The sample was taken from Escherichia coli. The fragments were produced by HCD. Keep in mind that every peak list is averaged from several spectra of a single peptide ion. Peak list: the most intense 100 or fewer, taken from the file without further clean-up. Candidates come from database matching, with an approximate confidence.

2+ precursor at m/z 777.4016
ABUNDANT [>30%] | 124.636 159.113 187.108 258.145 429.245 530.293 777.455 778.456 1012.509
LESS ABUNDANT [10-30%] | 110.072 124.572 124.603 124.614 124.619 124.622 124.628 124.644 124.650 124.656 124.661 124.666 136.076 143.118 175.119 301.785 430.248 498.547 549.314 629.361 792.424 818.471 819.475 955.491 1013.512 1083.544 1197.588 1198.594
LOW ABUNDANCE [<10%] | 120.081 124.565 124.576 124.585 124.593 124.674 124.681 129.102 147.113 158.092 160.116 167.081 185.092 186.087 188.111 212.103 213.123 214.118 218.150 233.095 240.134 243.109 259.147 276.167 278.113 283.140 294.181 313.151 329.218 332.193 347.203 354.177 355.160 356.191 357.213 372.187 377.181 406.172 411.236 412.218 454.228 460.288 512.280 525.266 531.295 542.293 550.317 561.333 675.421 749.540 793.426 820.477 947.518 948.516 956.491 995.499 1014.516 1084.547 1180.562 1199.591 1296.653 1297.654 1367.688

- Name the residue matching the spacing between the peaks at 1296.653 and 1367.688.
  The gap comes to 71.035. The residue that fits is alanine (A), residue mass 71.037.

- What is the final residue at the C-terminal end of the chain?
  Lysine (K)

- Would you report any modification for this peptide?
  No, there is none to report.

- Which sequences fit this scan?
  SVAVNAGYYVTPNAK (prob. 0.99)

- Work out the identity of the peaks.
  129.102 y1-H2O
136.076 imm(Y)
147.113 y1
158.092 int(NA-CO)
159.113 a2
160.116 a2 13C
186.087 int(NA)
187.108 b2
188.111 b2 13C
212.103 int(PN)
214.118 int(VN)
218.150 y2
240.134 b3-H2O
243.109 int(NAG)
258.145 b3
259.147 b3 13C
283.140 int(PNA)
313.151 int(TPN)
329.218 a4
332.193 y3
356.191 int(AVNA)
357.213 b4
406.172 int(NAGY)
411.236 y4-H2O
412.218 y4-NH3
429.245 y4
430.248 y4 13C
454.228 b5-NH3
512.280 y5-H2O
525.266 b6-NH3
530.293 y5
531.295 y5 13C
542.293 b6
629.361 y6
792.424 y7
793.426 y7 13C
955.491 y8
956.491 y8 13C
1012.509 y9
1013.512 y9 13C
1014.516 y9 13C2
1083.544 y10
1084.547 y10 13C
1180.562 y11-NH3
1197.588 y11
1198.594 y11 13C
1199.591 y11 13C2
1296.653 y12
1297.654 y12 13C
1367.688 y13

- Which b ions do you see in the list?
  b2, b3, b4 and b6.